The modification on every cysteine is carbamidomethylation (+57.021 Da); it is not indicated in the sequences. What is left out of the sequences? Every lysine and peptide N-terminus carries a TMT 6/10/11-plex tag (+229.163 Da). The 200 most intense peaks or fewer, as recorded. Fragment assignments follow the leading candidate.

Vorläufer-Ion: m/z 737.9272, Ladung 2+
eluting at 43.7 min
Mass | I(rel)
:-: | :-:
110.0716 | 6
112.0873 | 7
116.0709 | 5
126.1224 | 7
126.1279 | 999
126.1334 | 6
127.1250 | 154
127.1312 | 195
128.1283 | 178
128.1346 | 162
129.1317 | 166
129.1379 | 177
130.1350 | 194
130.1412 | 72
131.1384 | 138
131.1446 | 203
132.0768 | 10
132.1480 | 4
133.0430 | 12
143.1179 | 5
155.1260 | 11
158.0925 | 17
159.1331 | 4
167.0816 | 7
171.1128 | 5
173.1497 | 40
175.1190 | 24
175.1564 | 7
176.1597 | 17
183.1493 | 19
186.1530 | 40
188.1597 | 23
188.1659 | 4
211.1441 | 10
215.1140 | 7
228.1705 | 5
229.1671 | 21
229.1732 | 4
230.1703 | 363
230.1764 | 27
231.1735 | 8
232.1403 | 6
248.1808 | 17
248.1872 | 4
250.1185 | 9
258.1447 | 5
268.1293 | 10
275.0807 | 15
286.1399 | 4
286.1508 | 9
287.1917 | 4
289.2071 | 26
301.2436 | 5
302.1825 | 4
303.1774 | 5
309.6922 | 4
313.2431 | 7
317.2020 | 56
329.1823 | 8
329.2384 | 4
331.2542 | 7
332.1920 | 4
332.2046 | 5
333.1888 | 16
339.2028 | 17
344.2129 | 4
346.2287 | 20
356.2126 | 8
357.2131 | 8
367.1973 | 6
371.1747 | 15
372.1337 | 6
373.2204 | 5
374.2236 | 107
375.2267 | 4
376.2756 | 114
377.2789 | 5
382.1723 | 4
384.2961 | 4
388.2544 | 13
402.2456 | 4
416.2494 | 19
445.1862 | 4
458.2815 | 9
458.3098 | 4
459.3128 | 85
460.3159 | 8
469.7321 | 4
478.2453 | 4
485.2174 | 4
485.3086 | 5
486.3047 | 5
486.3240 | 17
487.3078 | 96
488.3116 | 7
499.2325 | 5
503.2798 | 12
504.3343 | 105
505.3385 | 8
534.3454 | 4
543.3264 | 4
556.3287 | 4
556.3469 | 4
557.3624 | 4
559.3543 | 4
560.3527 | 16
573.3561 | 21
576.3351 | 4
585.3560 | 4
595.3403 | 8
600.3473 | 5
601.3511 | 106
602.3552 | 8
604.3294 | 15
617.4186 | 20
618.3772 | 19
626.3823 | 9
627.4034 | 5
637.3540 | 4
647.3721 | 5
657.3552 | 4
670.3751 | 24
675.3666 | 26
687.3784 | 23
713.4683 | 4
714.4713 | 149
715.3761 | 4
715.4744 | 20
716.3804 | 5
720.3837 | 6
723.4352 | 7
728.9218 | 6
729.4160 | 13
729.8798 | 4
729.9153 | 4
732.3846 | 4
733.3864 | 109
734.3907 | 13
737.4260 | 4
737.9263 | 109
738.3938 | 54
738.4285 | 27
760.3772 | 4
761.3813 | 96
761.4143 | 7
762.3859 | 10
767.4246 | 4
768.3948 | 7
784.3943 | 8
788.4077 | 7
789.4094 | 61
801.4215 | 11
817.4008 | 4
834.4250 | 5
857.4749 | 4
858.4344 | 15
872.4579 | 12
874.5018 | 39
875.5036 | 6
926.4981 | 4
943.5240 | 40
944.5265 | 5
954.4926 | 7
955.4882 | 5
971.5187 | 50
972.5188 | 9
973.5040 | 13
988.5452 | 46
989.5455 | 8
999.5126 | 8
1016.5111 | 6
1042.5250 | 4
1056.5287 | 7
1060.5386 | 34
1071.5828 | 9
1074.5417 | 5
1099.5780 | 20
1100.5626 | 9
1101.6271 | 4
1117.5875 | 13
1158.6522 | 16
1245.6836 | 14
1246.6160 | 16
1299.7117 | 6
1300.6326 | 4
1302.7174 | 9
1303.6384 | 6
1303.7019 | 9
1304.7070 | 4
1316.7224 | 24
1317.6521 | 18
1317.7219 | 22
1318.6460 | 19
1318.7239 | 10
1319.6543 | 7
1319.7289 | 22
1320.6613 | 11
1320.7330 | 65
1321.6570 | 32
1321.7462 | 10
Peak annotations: reporter 126.1224, reporter 126.1279, reporter 126.1334, reporter 127.1250, reporter 127.1312, reporter 128.1283, reporter 128.1346, reporter 129.1317, reporter 129.1379, reporter 130.1350, reporter 130.1412, reporter 131.1384, reporter 131.1446, reporter isotope 132.1480, immonium C(cam) 133.0430, internal GI-CO 143.1179, internal GI 171.1128, internal PI-CO 183.1493, internal PI 211.1441, whole tag 230.1703, whole tag isotope 231.1735, internal NC 275.0807, a(1) 289.2071, b(1) 317.2020, internal PIQ 339.2028, a(2) 346.2287, b(2)-H2O 356.2126, internal CPI 371.1747, internal NCP 372.1337, b(2) 374.2236, b(2) isotope 375.2267, y(1) 376.2756, y(1) isotope 377.2789, internal GINC 445.1862, a(3) 459.3128, a(3) isotope 460.3159, internal INCP 485.2174, y(2)-H2O 486.3240, b(3) 487.3078, b(3) isotope 488.3116, internal CPIQ 499.2325, y(2) 504.3343, y(2) isotope 505.3385, a(4) 573.3561, b(4) 601.3511, b(4) isotope 602.3552, y(3) 617.4186, y(4) 714.4713, y(4) isotope 715.4744, precursor-H2O^2+ 728.9218, precursor-NH3^2+ 729.4160, precursor-NH3^2+ isotope 729.9153, a(5) 733.3864, a(5) isotope 734.3907, precursor^2+ 737.9263, precursor^2+ isotope 738.4285, b(5) 761.3813, b(5) isotope 762.3859, y(5)-NH3 857.4749, b(6) 858.4344, y(5) 874.5018, y(5) isotope 875.5036, a(7) 943.5240, a(7) isotope 944.5265, b(7)-NH3 954.4926, b(7)-NH3 isotope 955.4882, b(7) 971.5187, b(7) isotope 972.5188, y(6) 988.5452, y(6) isotope 989.5455, a(8) 1071.5828, b(8) 1099.5780, y(7) 1101.6271, y(8) 1158.6522
Peptide call: SGINCPIQK - 0.99
Molecular formula: C58[13C]8H113N15[15N]2O18S
Calculated monoisotopic mass: 1473.8379 Da
Precursor mass error: +1.3 ppm
Share of listed intensity explained: 78%
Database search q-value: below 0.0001
Protein: NPC intracellular cholesterol transporter 2 (NPC2, P61916)
Protein's organism: Homo sapiens
Precursor neutral mass: 1473.840 Da

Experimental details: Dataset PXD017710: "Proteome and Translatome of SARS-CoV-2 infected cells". Species of origin: Homo sapiens. The sample: run type: fraction series; material: cells; fraction: 6. The peptides result from digestion with trypsin. The mass spectrometer used was Q Exactive HF, with HCD as the fragmentation method.